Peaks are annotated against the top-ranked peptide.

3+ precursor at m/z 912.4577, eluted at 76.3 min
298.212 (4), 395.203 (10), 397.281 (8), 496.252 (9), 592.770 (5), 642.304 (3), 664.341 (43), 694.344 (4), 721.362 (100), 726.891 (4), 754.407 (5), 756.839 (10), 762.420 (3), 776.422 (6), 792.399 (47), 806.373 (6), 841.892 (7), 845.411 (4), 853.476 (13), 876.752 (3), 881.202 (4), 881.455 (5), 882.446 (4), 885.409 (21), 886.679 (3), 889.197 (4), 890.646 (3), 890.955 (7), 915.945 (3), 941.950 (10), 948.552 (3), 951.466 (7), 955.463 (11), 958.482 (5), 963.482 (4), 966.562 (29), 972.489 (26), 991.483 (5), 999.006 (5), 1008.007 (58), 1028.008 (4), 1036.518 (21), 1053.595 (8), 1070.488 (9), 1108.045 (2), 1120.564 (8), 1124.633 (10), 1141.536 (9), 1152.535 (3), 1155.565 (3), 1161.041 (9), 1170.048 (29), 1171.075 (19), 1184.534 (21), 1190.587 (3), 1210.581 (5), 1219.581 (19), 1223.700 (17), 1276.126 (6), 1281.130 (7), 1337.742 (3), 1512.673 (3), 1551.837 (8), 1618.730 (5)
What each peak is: 395.203 = y3 +GYR, 496.252 = y4 +T, 664.341 = y6 +PA, 721.362 = y7 +G, 792.399 = y8 +A, 955.463 = y9 +Y, 1070.488 = y10 +D, 1184.534 = y11 +N, 592.770 = y11²⁺, 642.304 = y12²⁺ +V, 1512.673 = y14 +ND, 756.839 = y14²⁺, 806.373 = y15²⁺ +V, 841.892 = y16²⁺ +A, 885.409 = y17²⁺ +S, 941.950 = y18²⁺ +L, 991.483 = y19²⁺ +V, 1141.536 = y22²⁺ +DGQ, 1170.048 = y23²⁺ +G, 1219.581 = y24²⁺ +V, 1276.126 = y25²⁺ +I, 298.212 = b3 +AII, 397.281 = b4 +V, 754.407 = b8, 853.476 = b9 +V, 966.562 = b10 +L, 1053.595 = b11 +S, 1124.633 = b12 +A, 1223.700 = b13 +V, 1337.742 = b14 +N, 1551.837 = b16 +DV, 1161.041 = y23-H2O²⁺, 1210.581 = y24-H2O²⁺, 948.552 = b10-H2O
What it could be:
#1 AIIVGDGQVLSAVNDVNDYAGPATGYR | 0.99
Error: -1.8 ppm
Measured neutral mass: 2734.351 Da
Termini: one end was not made by the enzyme
Stretches of unproven order: A1-I2, D6-Q8, P22-A23, G25-R27

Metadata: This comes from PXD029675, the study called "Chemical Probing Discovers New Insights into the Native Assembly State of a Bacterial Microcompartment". The sample comes from Salmonella enterica subsp. enterica serovar Typhimurium str. LT2. Experimental condition: strain: LT2; treatment: DSSO cross-linker. Digestion protease: trypsin. The mass spectrometer used was Orbitrap Fusion Lumos, with CID as the fragmentation method.